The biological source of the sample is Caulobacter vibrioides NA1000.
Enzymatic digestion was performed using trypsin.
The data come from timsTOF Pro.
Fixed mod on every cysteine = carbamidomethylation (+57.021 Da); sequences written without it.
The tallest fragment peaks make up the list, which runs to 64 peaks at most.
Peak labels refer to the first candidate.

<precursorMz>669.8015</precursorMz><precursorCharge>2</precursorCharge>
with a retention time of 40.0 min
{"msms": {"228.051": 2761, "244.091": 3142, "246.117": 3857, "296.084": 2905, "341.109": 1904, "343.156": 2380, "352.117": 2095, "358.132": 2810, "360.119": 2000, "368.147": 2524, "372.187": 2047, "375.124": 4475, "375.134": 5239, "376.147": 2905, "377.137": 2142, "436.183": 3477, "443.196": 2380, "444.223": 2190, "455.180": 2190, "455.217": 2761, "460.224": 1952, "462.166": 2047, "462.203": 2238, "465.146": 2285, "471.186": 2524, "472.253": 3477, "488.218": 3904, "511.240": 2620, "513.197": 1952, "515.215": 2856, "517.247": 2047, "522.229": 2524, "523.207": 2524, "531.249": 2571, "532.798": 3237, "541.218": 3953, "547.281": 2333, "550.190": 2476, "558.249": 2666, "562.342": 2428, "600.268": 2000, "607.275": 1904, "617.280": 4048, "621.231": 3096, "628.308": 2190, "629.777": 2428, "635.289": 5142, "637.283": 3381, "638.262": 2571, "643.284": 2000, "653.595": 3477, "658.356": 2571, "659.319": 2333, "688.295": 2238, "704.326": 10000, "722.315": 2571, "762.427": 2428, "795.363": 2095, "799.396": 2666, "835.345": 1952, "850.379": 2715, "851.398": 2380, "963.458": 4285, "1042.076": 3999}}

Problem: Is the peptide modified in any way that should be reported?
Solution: No modification to report.

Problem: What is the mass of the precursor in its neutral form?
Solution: The m/z less the proton mass (1.00728), all multiplied by 2, is 1337.588 Da.

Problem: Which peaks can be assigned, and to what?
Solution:
- y3, 376.147
- y6, 617.280
- y7, 704.326
- y8, 851.398
- b3, 375.134
- b4, 488.218
- b5, 635.289
- b6, 722.315
- b8, 850.379
- b9, 963.458
- y2-H2O, 244.091
- y3-H2O, 358.132
- y6-NH3, 600.268
- b4-NH3, 471.186
- a4, 460.224

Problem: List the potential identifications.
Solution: MDQLFSAGLNNE
Conf.: very strong, 99%

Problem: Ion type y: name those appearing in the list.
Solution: y3, y6, y7 and y8.

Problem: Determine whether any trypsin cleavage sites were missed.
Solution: Count: 0.

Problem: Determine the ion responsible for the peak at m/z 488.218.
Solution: m/z 488.218 is labelled b4, which refers to the first 4 residues (MDQL), charge 1+.

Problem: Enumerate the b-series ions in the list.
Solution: b3, b4, b5, b6, b8 and b9.